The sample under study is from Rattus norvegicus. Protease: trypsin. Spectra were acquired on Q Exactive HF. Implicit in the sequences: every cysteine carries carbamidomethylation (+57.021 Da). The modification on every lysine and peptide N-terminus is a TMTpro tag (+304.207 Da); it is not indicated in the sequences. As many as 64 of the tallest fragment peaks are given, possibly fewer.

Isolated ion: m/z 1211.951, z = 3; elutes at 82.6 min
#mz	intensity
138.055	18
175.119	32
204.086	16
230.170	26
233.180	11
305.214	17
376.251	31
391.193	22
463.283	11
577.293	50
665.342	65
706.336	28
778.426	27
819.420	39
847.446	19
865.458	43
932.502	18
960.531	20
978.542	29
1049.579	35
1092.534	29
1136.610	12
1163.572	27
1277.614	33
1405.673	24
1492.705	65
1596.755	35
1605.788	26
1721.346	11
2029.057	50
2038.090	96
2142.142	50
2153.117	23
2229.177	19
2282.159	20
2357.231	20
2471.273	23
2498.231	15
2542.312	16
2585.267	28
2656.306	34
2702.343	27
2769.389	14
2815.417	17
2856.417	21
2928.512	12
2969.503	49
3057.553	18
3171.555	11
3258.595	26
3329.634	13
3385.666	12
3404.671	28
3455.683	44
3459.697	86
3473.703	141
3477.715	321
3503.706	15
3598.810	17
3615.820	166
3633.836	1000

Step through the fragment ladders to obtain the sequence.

Precursor: m/z 1211.951; charge: 3+; neutral mass: 3632.831 Da.

The y series goes from the C-terminus, and its starting value is water plus a proton (19.018):
y1 175.119: +156.101 = R
y3 391.193: +216.074 = maybe D + T, or E + S; order not shown
y5 577.293: +186.100 = maybe S + V; order not shown
y6 706.336: +129.043 = E
y7 819.420: +113.084 = L/I
y8 932.502: +113.082 = L/I
y9 1092.534: +160.032 = C(+57.02)
y10 1163.572: +71.038 = A
y11 1277.614: +114.042 = N
y12 1405.673: +128.059 = Q
y13 1492.705: +87.032 = S
y14 1605.788: +113.083 = L/I
y15 2038.090: +432.302 = K(+304.21)
y16 2153.117: +115.027 = D
y17 2282.159: +129.042 = E
y19 2498.231: +216.072 = maybe D + T, or E + S; order not shown
y20 2585.267: +87.036 = S
y21 2656.306: +71.039 = A
y22 2769.389: +113.083 = L/I
y23 2856.417: +87.028 = S
y24 2969.503: +113.086 = L/I
y26 3171.555: +202.052 = maybe D + S; order not shown
y27 3258.595: +87.040 = S
From the end of the y ladder to the whole peptide (MH+): 375.24 = A with the terminal +304.21

From the N-terminus, the b series, with one proton (1.007) as its origin:
b1 376.251: +375.244 = A with the terminal +304.21
b2 463.283: +87.032 = S
b4 665.342: +202.059 = maybe A + M, or D + S; order not shown
b5 778.426: +113.084 = L/I
b6 865.458: +87.032 = S
b7 978.542: +113.084 = L/I
b8 1049.579: +71.037 = A
b9 1136.610: +87.031 = S
b ion 1596.755: +460.145 = residues left unassigned
b ion 2029.057: +432.302 = K(+304.21)
b ion 2142.142: +113.085 = L/I
b ion 2229.177: +87.035 = S
b ion 2357.231: +128.054 = Q
b ion 2471.273: +114.042 = N
b ion 2542.312: +71.039 = A
b ion 2702.343: +160.031 = C(+57.02)
b ion 2815.417: +113.074 = L/I
b ion 2928.512: +113.095 = L/I
b ion 3057.553: +129.041 = E

The steps fix AS[202.059]LSLAS[216.072]EDKLSQNACLLE[186.100][216.074]R, where a mass stands for residues that they leave open. L is written for L/I.

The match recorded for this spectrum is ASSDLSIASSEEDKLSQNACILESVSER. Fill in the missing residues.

The gap of 202.059 is SD, calculated 202.059.
The gap of 216.072 is SE, calculated 216.075.
The gap of 186.100 is SV, calculated 186.100.
The gap of 216.074 is SE, calculated 216.075.
The whole peptide comes to 3632.834 Da, against 3632.831 measured.

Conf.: high, 99%
Fragment matches:
- y1, 175.119
- tag ion, 305.214
- b1, 376.251
- y3, 391.193
- b2, 463.283
- y5, 577.293
- b4, 665.342
- y6, 706.336
- b5, 778.426
- y7, 819.420
- b6-H2O, 847.446
- b6, 865.458
- y8, 932.502
- b7-H2O, 960.531
- b7, 978.542
- b8, 1049.579
- y9, 1092.534
- b9, 1136.610
- y10, 1163.572
- y11, 1277.614
- y12, 1405.673
- y13, 1492.705
- b13, 1596.755
- y14, 1605.788
- b27-H2O^2+, 1721.346
- b14, 2029.057
- y15, 2038.090
- b15, 2142.142
- y16, 2153.117
- b16, 2229.177
- y17, 2282.159
- b17, 2357.231
- b18, 2471.273
- y19, 2498.231
- b19, 2542.312
- y20, 2585.267
- y21, 2656.306
- b20, 2702.343
- y22, 2769.389
- b21, 2815.417
- y23, 2856.417
- b22, 2928.512
- y24, 2969.503
- b23, 3057.553
- y26, 3171.555
- y27, 3258.595
- prec, 3633.836